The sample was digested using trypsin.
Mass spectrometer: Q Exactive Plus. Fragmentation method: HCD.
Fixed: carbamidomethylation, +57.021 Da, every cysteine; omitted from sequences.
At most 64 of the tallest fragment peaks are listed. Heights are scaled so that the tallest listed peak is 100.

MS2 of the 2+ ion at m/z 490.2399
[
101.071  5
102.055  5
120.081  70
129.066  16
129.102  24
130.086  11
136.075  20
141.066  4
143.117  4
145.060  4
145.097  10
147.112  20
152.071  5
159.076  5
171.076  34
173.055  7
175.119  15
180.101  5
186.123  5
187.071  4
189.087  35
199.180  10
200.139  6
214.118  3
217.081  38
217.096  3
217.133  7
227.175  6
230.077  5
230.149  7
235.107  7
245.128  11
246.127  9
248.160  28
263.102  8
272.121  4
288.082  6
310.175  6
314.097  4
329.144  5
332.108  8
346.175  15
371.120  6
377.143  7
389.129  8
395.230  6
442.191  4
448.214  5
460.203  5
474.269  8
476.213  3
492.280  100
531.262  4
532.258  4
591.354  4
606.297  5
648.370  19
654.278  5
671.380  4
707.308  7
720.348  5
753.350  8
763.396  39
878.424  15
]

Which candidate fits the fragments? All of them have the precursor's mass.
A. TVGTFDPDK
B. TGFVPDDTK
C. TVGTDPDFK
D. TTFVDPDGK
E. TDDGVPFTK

Which one? E, TDDGVPFTK. Matched b and y ions: 2 for A, 4 for B, 2 for C, 2 for D and 11 for E.

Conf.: confident
Fragment ions:
| m/z | ion |
|---|---|
| 120.08 | imm. F |
| 129.10 | y1-H2O |
| 130.09 | y1-NH3 |
| 145.06 | int(DG-CO) |
| 147.11 | y1 |
| 173.06 | int(DG) |
| 189.09 | a2 |
| 217.08 | b2 |
| 217.13 | int(PF-CO) |
| 230.15 | y2-H2O |
| 245.13 | int(PF) |
| 248.16 | y2 |
| 288.08 | int(DDG) |
| 314.10 | b3-H2O |
| 332.11 | b3 |
| 346.18 | int(PFT) |
| 371.12 | b4-H2O |
| 389.13 | b4 |
| 395.23 | y3 |
| 474.27 | y4-H2O |
| 492.28 | y4 |
| 591.35 | y5 |
| 648.37 | y6 |
| 763.40 | y7 |
| 878.42 | y8 |